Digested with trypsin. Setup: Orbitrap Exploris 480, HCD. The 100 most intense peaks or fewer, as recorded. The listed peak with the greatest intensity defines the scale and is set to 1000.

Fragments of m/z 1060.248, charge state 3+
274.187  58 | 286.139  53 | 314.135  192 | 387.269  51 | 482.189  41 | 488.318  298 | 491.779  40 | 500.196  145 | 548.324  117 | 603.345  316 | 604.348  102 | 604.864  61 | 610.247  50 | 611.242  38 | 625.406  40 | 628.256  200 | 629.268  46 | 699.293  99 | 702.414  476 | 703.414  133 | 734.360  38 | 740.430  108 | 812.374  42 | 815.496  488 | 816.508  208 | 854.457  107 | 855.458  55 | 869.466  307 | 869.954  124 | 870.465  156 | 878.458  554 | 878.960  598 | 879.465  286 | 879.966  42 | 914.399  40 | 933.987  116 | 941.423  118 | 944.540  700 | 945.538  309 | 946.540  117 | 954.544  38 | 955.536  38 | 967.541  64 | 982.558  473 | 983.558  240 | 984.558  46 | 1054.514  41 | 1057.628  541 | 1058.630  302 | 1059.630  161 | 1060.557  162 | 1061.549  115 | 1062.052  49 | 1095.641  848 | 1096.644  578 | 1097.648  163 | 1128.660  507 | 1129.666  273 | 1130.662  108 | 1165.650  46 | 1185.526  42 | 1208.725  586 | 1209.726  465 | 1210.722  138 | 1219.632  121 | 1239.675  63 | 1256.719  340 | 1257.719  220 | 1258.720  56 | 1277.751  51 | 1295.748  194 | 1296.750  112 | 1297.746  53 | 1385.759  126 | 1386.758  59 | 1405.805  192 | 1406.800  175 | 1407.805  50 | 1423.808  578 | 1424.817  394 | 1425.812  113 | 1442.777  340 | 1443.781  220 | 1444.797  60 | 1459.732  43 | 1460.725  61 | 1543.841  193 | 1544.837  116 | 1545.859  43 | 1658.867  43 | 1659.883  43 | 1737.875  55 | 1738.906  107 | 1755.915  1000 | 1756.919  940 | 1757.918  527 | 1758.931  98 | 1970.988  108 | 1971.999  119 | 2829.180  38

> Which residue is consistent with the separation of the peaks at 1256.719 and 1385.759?
A gap of 129.040 fits glutamate (E), residue mass 129.043.

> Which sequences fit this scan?
1. KLGVNLDELLISQPDTGEQALEIVDTLVR [0.99]

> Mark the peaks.
y2+ at 274.187, y3+ at 387.269, y4+ at 488.318, y5+ at 603.345, y6+ at 702.414, y7+ at 815.496, y8+ at 944.540, y9+ at 1057.628, y10+ at 1128.660, y11+ at 1256.719, y12+ at 1385.759, y13+ at 1442.777, y14+ at 1543.841, y15+ at 1658.867, y16+ at 1755.915, y16++ at 878.458, y18+ at 1970.988, b6+ at 625.406, b7+ at 740.430, b8+ at 869.466, b9+ at 982.558, b9++ at 491.779, b10+ at 1095.641, b10++ at 548.324, b11+ at 1208.725, b11++ at 604.864, b12+ at 1295.748, b13+ at 1423.808, y11-NH3+ at 1239.675, y16-H2O+ at 1737.875, y16-NH3+ at 1738.906, y16-NH3++ at 869.954, y17-NH3++ at 933.987, b12-H2O+ at 1277.751, b13-H2O+ at 1405.805, int PDT at 314.135, int PDTGE at 500.196, int PDTGEQ at 628.256, y5+ 13C at 604.348, y6+ 13C at 703.414, b8+ 13C at 870.465, y16++ 13C at 878.960, y16++ 13C2 at 879.465, y16++ 13C3 at 879.966, y8+ 13C at 945.538, y8+ 13C2 at 946.540, b9+ 13C at 983.558, b9+ 13C2 at 984.558, y9+ 13C at 1058.630, y9+ 13C2 at 1059.630, b10+ 13C at 1096.644, b10+ 13C2 at 1097.648, y10+ 13C at 1129.666, y10+ 13C2 at 1130.662, b11+ 13C at 1209.726, b11+ 13C2 at 1210.722, y11+ 13C at 1257.719, y11+ 13C2 at 1258.720, b12+ 13C at 1296.750, b12+ 13C2 at 1297.746, y12+ 13C at 1386.758, b13-H2O+ 13C at 1406.800, b13-H2O+ 13C2 at 1407.805, b13+ 13C at 1424.817, b13+ 13C2 at 1425.812, y13+ 13C at 1443.781, y14+ 13C at 1544.837, y15+ 13C at 1659.883, y16+ 13C at 1756.919, y16+ 13C2 at 1757.918, y16+ 13C3 at 1758.931, y18+ 13C at 1971.999

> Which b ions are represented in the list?
b6, b7, b8, b9, b10, b11, b12 and b13.

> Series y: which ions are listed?
y2, y3, y4, y5, y6, y7, y8, y9, y10, y11, y12, y13, y14, y15, y16 and y18.

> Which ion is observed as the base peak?
The peak at m/z 1755.915 comes from y16+, that is, the last 16 residues (PDTGEQALEIVDTLVR), charge 1+.